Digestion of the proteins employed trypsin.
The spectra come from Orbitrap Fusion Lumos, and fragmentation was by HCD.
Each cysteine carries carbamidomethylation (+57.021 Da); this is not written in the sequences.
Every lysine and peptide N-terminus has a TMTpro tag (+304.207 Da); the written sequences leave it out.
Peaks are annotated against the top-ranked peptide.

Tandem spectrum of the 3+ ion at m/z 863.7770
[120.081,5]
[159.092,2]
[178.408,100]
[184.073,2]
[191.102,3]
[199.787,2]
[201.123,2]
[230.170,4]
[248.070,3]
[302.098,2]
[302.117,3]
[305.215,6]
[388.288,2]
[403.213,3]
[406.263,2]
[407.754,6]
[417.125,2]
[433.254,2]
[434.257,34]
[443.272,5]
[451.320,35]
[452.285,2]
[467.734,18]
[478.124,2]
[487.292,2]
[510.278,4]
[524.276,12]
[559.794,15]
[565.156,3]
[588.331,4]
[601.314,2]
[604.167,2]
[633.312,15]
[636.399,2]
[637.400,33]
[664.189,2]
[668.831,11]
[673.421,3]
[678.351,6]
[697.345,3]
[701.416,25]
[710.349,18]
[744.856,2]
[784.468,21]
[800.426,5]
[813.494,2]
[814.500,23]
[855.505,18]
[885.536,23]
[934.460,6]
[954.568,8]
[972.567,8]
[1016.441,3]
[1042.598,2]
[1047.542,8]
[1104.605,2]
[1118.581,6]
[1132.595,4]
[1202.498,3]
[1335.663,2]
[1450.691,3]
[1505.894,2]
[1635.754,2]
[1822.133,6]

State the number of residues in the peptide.
18 residues in total.

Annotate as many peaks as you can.
y1+ (451.320); y2+ (637.400); y3+ (784.468); y4+ (855.505); y5+ (954.568); b1+ (434.257); b3+ (588.331); b4+ (701.416); b5+ (814.500); b6+ (885.536); b7+ (972.567); b8+ (1132.595); b13+ (1635.754); a1+ (406.263); a4+ (673.421); a8+ (1104.605); SC internal (248.070); DGE internal (302.098); DDGE internal (417.125); PGLLA internal (452.285); CSDD internal (478.124); imm. F (120.081); imm. W (159.092); intact tag (305.215)

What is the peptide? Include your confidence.
EPGLLASCSDDGEVAFWK
P(correct): 99%